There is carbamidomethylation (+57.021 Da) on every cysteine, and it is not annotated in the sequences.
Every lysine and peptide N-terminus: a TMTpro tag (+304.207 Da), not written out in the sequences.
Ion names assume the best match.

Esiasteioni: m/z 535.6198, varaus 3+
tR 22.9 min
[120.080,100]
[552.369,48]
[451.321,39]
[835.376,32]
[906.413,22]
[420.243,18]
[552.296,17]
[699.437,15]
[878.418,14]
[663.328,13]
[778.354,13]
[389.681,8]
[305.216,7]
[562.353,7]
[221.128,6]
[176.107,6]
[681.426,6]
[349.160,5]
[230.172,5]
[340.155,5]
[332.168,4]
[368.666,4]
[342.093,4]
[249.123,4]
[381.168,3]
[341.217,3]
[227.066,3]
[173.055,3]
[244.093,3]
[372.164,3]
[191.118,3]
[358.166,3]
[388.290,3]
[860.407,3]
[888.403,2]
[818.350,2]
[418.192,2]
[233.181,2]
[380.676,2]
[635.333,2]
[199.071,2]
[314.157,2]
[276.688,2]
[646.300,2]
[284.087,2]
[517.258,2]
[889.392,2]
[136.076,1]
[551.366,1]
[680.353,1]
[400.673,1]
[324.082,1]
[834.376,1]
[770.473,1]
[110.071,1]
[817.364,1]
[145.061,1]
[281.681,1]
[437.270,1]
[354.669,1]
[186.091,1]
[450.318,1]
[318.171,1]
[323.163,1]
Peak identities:
| m/z | ion |
|---|---|
| 451.321 | y1 |
| 552.369 | y2 |
| 276.688 | y2++ |
| 699.437 | y3 |
| 770.473 | y4 |
| 420.243 | b1 |
| 663.328 | b3 |
| 778.354 | b4 |
| 835.376 | b5 |
| 906.413 | b6 |
| 681.426 | y3-H2O |
| 341.217 | y3-H2O++ |
| 517.258 | b2-H2O |
| 646.300 | b3-NH3 |
| 817.364 | b5-H2O |
| 818.350 | b5-NH3 |
| 888.403 | b6-H2O |
| 889.392 | b6-NH3 |
| 635.333 | a3 |
| 878.418 | a6 |
| 145.061 | int DG-CO |
| 173.055 | int DG |
| 221.128 | int FT-CO |
| 244.093 | int DQ |
| 249.123 | int FT |
| 120.080 | imm F |
| 305.216 | cleaved tag |
First choice: DDQDGAFTK, 0.99
Modifications: only the fixed ones
Elemental formula: C57[13C]14H111N13[15N]4O24
Share of listed intensity explained: 76%
Bond coverage: 7 of 8
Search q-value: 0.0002

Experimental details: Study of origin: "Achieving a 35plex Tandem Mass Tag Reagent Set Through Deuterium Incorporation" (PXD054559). Sample organism: Homo sapiens. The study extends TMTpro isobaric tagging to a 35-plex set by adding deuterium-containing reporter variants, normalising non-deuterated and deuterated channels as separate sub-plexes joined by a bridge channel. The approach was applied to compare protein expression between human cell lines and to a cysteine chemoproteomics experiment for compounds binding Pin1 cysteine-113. Sample details: material: cells. Protein cleavage by trypsin. Fragmentation mode: HCD.